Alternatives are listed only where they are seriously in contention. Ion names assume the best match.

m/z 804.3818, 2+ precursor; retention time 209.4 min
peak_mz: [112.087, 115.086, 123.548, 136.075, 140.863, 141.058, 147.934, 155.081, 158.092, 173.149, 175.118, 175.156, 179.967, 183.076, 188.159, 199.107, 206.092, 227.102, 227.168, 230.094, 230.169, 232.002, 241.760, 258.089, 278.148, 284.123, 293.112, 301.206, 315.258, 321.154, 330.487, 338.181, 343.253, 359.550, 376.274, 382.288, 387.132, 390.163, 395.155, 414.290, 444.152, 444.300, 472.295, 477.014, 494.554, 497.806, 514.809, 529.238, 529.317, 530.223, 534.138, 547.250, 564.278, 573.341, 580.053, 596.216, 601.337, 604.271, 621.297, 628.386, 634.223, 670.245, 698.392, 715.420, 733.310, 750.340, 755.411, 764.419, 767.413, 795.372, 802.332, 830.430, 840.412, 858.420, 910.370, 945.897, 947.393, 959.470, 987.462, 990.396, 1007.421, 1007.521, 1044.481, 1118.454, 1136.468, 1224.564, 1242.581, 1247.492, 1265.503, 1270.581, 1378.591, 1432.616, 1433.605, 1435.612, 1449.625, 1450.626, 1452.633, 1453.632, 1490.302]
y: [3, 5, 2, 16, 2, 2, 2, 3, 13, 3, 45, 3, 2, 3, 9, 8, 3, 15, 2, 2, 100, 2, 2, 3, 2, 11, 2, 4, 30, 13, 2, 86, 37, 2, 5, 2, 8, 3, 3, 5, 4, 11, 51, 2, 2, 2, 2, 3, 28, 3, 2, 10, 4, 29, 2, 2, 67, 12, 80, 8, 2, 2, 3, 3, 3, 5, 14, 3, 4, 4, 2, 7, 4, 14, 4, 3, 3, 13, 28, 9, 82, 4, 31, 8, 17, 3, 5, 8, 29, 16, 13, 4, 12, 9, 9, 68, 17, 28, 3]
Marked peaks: 175.118: y1 | 338.181: y2 | 564.278: y4 | 621.297: y5 | 750.340: y6 | 910.370: y7 | 1007.421: y8 | 1136.468: y9 | 1265.503: y10 | 343.253: b1 | 472.295: b2 | 601.337: b3 | 698.392: b4 | 858.420: b5 | 987.462: b6 | 1044.481: b7 | 1270.581: b9 | 158.092: y1-NH3 | 321.154: y2-NH3 | 547.250: y4-NH3 | 604.271: y5-NH3 | 733.310: y6-NH3 | 990.396: y8-NH3 | 1118.454: y9-H2O | 1247.492: y10-H2O | 840.412: b5-H2O | 315.258: a1 | 444.300: a2 | 573.341: a3 | 830.430: a5 | 959.470: a6 | 1242.581: a9 | 795.372: prec-H2O++ | 155.081: int. GP | 199.107: int. EP-CO | 227.102: int. EP | 230.094: int. PC[+57.0215]-CO | 258.089: int. PC[+57.0215] | 284.123: int. EGP | 293.112: int. EY | 387.132: int. EPC[+57.0215] | 390.163: int. PEY | 444.152: int. PC[+57.0215]EG | 670.245: int. PC[+57.0215]EGPE | 112.087: immonium R-NH3 | 136.075: immonium Y | 230.169: tag ion
Peptide candidates:
1. [+229.1629]-LEEPC[+57.0215]EGPEYR (prob. 99%)
PTMs: a TMT 6/10/11-plex tag on the N-terminus and carbamidomethylation on C5; Elemental formula: C66[13C]4H107N16[15N]O24S; Mass error: -0.6 ppm; Intensity explained: 75%; Bond coverage: 9 of 10; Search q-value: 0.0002

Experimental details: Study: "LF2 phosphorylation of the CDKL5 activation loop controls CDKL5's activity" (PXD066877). The sample derives from Chlamydomonas reinhardtii. Conditions of this sample: method: TMT 6-plex, Q Exactive Plus. The protein sample was treated with trypsin for digestion. Peptide fragmentation: HCD.